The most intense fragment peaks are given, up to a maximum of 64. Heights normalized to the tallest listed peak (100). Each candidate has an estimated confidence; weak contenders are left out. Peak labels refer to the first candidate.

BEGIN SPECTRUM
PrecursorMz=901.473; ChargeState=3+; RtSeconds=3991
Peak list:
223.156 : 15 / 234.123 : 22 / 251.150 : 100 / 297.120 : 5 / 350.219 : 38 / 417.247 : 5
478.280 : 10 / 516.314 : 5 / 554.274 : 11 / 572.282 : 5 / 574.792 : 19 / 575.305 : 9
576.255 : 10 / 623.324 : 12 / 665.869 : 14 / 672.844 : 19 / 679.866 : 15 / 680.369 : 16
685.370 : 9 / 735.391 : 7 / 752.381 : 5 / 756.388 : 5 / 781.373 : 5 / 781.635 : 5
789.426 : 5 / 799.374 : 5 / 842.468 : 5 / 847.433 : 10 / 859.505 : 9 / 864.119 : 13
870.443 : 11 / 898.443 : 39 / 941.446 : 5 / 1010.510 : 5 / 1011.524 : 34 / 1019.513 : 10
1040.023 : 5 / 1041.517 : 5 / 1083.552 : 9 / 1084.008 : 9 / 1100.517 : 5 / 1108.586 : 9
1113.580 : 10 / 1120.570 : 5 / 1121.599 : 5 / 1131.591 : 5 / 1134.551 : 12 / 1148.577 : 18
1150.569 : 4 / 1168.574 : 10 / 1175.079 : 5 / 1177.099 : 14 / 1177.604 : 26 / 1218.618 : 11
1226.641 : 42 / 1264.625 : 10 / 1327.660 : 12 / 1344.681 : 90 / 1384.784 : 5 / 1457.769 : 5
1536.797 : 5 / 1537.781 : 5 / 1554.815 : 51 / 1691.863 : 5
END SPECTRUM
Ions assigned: y4 = 417.25, y5 = 516.31, y7 = 789.43, y9 = 1019.51, y10 = 1134.55, y12 = 1344.68, y12²⁺ = 672.84, y13 = 1457.77, y14 = 1554.82, y15 = 1691.86, y20²⁺ = 1177.10, y21²⁺ = 1226.64, b2 = 251.15, b3 = 350.22, b4 = 478.28, b7 = 898.44, b8 = 1011.52, b9 = 1148.58, b9²⁺ = 574.79, b10²⁺ = 623.32, b11²⁺ = 679.87, y12-NH3 = 1327.66, y14-H2O = 1536.80, y14-NH3 = 1537.78, y18-NH3²⁺ = 1040.02, y20-NH3²⁺ = 1168.57, a2 = 223.16, a7 = 870.44, b11²⁺+i = 680.37, y20²⁺+i = 1177.60
Assignment: LHVQEQYIHPLPLDTEC[+57.0215]IVNGVK 99%
Mods: carbamidomethylation on C17
Molecular formula: C121H192N32O36S
Calculated mass: 2701.3898 Da
Cleavages seen: 13 of 22
Protein match: DNA cross-link repair 1A protein (DCLRE1A, Q6PJP8)
Position in protein: 763-785

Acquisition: The sample analysed here came from Homo sapiens. Protein digestion was performed with trypsin. Tandem mass spectra were obtained by HCD.